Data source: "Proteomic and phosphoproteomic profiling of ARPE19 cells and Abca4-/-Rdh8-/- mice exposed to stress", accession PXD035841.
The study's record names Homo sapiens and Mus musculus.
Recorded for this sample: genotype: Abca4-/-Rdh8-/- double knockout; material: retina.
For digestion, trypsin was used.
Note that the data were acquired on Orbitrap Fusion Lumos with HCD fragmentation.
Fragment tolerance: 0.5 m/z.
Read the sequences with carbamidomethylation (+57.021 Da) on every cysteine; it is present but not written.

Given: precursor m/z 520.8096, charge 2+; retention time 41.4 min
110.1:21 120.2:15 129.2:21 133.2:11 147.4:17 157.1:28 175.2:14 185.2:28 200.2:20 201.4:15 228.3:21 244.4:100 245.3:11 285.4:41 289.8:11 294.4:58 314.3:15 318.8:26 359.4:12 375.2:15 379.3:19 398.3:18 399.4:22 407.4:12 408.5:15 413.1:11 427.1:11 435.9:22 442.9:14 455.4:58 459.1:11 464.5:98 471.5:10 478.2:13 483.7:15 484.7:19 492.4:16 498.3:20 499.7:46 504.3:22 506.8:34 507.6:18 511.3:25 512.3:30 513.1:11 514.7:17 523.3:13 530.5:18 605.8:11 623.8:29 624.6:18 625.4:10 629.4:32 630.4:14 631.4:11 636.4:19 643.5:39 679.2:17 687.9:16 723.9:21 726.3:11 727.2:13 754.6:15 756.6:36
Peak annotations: y(1)+ (147.4); y(2)+ (244.4); y(3)+ (359.4); y(4)+ (530.5); y(5)+ (643.5); y(6)+ (756.6); y(8)++ (471.5); b(2)+ (157.1); b(3)+ (285.4); b(4)+ (398.3); b(5)+ (511.3); a(2)+ or y(1)-H2O+ (129.2)
Putative peptide: VGQLLK(carb)DPK 90%
Calculated mass: 1039.6026 Da | Bond coverage: 8 of 8 | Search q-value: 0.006 | Species: Mus musculus | Neutral mass: 1039.605 Da